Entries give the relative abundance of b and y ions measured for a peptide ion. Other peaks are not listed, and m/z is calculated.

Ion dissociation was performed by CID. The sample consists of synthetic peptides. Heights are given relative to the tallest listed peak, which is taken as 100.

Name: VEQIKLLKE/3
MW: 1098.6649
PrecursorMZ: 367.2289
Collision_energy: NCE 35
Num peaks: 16
148.060 5 y1
229.118 13 b2
251.665 4 y4^2
276.155 3 y2
299.682 2 b5^2
315.713 4 y5^2
356.224 2 b6^2
357.177 5 b3
389.239 4 y3
436.284 32 y7^2
470.261 3 b4
476.813 2 b8^2
500.806 100 y8^2
502.324 10 y4
630.419 2 y5
824.524 1 b7

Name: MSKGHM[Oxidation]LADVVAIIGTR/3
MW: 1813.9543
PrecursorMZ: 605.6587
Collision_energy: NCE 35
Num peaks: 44
175.119 3 y1
219.080 1 b2
271.131 2 b5^2
276.167 9 y2
280.182 2 y5^2
315.700 2 y6^2
333.188 52 y3
344.649 4 b6^2
347.175 2 b3
365.235 2 y7^2
401.191 9 b7^2
404.196 5 b4
414.769 2 y8^2
436.710 21 b8^2
446.272 54 y4
472.282 3 y9^2
494.223 42 b9^2
507.801 2 y10^2
541.255 24 b5
543.757 71 b10^2
559.356 56 y5
564.343 3 y11^2
593.291 100 b11^2
628.810 91 b12^2
630.393 91 y6
637.860 3 y12^2
685.352 95 b13^2
688.291 6 b6
706.390 3 y13^2
729.462 57 y7
734.901 4 y14^2
741.894 92 b14^2
770.405 30 b15^2
798.948 5 y15^2
801.375 47 b7
820.929 6 b16^2
828.530 10 y8
842.464 6 y16^2
872.412 3 b8
943.557 15 y9
987.439 2 b9
1014.594 7 y10
1086.507 4 b10
1127.678 2 y11

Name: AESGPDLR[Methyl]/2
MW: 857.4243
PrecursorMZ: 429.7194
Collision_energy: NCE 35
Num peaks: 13
189.135 2 y1
201.087 35 b2
257.653 2 y4^2
288.119 7 b3
302.219 9 y2
329.680 15 y6^2
345.140 5 b4
394.201 2 y7^2
514.298 13 y4
557.220 5 b6
571.320 14 y5
658.352 100 y6
670.304 1 b7

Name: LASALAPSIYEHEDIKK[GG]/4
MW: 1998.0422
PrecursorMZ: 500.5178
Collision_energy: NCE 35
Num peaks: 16
185.128 3 b2
272.160 1 b3
343.198 2 b4
430.223 1 y9^3
456.282 4 b5
491.584 100 y11^3
515.263 3 y12^3
527.319 5 b6
588.288 6 y8^2
605.648 9 y15^3
629.327 1 y16^3
644.830 1 y9^2
688.346 4 y10^2
736.873 8 y11^2
772.391 1 y12^2
828.933 1 y13^2

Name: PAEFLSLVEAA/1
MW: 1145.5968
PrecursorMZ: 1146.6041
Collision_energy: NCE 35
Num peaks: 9
445.208 8 b4
558.292 14 b5
645.324 6 b6
758.408 19 b7
849.472 2 y8
857.477 53 b8
978.514 1 y9
986.519 51 b9
1057.556 100 b10

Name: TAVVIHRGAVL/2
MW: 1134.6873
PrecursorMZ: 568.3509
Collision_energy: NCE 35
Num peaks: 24
173.092 7 b2
231.170 4 y2
272.160 29 b3
326.698 6 y6^2
371.229 22 b4
383.240 9 y7^2
389.240 3 b7^2
417.751 7 b8^2
432.774 27 y8^2
453.269 57 b9^2
482.309 70 y9^2
484.313 11 b5
502.804 100 b10^2
515.330 23 y5
517.827 8 y10^2
621.372 12 b6
652.389 71 y6
765.473 74 y7
777.473 11 b7
834.494 1 b8
864.541 44 y8
905.532 11 b9
963.610 8 y9
1004.600 2 b10

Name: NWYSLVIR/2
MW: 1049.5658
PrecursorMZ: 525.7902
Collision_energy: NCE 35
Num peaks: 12
175.119 2 y1
288.203 8 y2
301.130 31 b2
387.271 9 y3
464.193 13 b3
468.769 6 y7^2
500.355 5 y4
551.225 2 b4
587.388 25 y5
750.451 100 y6
763.377 3 b6
876.461 2 b7

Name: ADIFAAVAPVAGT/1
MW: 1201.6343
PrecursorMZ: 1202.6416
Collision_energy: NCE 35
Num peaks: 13
444.245 12 y5
515.282 19 y6
518.261 3 b5
589.298 8 b6
614.351 3 y7
685.388 3 y8
688.366 31 b7
756.425 3 y9
759.404 100 b8
856.456 6 b9
955.525 28 b10
1026.562 56 b11
1083.583 40 b12

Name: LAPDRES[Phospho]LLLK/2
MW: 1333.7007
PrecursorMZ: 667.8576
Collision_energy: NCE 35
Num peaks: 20
260.197 5 y2
373.281 5 y3
397.208 2 b4
425.179 2 b7^2
469.757 3 y7^2
486.365 14 y4
527.271 55 y8^2
538.263 4 b9^2
553.309 6 b5
575.797 100 y9^2
594.805 2 b10^2
611.316 14 y10^2
653.363 5 y5
682.352 6 b6
849.350 3 b7
938.507 7 y7
1053.534 2 y8
1075.518 12 b9
1150.587 3 y9
1188.602 10 b10